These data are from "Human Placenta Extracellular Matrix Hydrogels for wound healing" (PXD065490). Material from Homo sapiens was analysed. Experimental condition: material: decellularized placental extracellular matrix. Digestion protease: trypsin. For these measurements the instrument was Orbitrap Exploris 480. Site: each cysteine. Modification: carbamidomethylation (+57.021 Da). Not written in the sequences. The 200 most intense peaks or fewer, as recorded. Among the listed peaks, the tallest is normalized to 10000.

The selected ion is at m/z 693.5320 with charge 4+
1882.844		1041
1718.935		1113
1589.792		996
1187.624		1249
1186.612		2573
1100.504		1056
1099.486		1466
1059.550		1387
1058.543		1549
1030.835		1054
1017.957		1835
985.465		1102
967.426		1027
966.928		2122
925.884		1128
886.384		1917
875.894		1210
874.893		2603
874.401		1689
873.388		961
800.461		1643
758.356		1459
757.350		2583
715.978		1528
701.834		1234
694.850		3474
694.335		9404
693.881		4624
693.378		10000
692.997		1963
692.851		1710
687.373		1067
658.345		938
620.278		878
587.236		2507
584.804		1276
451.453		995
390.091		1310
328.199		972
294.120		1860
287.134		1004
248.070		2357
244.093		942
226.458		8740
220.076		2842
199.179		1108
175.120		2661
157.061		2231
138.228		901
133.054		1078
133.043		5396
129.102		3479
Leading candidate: CSCSDQTGQCTCKVNVEGIHCDR, 90%
Elemental formula: C104H171N37O42S5
Mass error: +0.1 ppm
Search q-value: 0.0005
From protein: Laminin subunit alpha-2 (LAMA2, P24043)
Protein positions: 1125-1147
Species: Homo sapiens
Measured neutral mass: 2770.099 Da
Order not fixed by the main ion series: C1-S2, C3-T7, G8-Q9, C10-V14, G18-I19, H20-D22
Peak identities: y1 = 175.120, y4 = 587.236, y4 2+ = 294.120, y6 = 757.350, y7 = 886.384, y8 = 985.465, y9 = 1099.486, y14 2+ = 874.401, y16 2+ = 966.928, b2 = 248.070, b3-H2O = 390.091, a1 = 133.043, a2 = 220.076, internal-QTG = 287.134, y6 isotope = 758.356, y16 2+ isotope = 967.426